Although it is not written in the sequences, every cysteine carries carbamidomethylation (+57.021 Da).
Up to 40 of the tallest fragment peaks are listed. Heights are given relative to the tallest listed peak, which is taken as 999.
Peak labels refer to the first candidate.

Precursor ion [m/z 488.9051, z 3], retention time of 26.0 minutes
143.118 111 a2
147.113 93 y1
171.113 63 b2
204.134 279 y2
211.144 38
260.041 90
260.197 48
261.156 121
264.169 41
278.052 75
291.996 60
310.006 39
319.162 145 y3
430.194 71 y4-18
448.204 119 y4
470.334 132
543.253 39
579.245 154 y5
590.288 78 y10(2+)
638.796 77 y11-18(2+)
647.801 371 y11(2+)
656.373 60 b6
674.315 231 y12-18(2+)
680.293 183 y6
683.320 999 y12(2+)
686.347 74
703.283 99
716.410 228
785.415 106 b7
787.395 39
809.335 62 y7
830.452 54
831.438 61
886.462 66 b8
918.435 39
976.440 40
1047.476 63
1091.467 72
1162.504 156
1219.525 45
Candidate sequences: {"VADRLTETMEDGK": 0.99}
PTMs: none
Calculated monoisotopic mass: 1463.6926 Da
Intensity explained: 66%
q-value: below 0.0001
Precursor neutral mass: 1463.693 Da
Order not shown by the fragments: R4-T6

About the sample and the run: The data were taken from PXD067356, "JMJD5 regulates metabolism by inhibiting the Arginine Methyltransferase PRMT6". The study's record names Homo sapiens and Mus musculus. The sample: genotype: JMJD5 catalytically dead mutant. The sample was digested using trypsin. The instrument in this experiment was Orbitrap Fusion Lumos; ions were fragmented by HCD.